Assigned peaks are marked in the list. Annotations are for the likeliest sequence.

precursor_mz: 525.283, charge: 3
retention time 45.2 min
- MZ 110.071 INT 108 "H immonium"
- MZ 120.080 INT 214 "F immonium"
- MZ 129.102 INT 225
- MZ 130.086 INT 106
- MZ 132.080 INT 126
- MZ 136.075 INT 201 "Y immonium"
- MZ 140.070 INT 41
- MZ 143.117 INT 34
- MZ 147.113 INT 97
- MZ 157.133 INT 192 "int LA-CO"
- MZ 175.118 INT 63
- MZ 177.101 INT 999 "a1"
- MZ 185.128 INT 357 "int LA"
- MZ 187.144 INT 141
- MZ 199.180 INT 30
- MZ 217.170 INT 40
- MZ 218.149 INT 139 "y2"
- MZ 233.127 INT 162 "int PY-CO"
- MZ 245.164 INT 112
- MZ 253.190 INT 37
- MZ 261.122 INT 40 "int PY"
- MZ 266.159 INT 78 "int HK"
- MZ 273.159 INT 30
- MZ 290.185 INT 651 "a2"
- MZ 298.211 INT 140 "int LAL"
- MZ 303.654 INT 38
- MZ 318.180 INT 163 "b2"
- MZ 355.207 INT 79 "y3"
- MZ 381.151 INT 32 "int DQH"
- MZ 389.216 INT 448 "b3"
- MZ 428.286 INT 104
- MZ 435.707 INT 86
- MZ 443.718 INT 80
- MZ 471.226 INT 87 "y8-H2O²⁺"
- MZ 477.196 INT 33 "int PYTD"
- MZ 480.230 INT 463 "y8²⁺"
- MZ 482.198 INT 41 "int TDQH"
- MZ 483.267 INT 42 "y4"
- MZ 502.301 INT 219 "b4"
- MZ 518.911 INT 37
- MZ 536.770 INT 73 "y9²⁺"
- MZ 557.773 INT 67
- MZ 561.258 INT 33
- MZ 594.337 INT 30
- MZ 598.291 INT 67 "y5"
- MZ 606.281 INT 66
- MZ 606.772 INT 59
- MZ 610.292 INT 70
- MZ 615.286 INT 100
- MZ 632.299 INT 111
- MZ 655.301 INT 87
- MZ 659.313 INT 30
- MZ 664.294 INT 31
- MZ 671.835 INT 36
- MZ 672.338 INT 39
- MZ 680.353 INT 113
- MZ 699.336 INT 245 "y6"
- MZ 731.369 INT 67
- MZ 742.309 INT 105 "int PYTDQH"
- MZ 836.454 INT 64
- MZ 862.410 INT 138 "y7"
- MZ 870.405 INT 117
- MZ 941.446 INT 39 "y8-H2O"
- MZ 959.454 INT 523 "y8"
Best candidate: (+57.02)-FLALLPYTDQHKA, probability 0.75; else none of these, probability 0.25
Observed mass: 1572.827 Da

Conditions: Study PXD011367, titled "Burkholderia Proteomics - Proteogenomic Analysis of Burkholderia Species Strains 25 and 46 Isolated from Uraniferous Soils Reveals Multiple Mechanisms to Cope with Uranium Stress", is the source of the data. The sample under study is from Burkholderia sp. H5.7(2011). Recorded for this sample: strain: SRS-46; genome: SAMN08567954; material: cells; treatment: uranyl nitrate; dose: 1000 µM uranium; time: 1 day; medium: 4 M medium with 0.04% yeast extract. The peptides result from digestion with trypsin. The spectra were recorded on Q Exactive.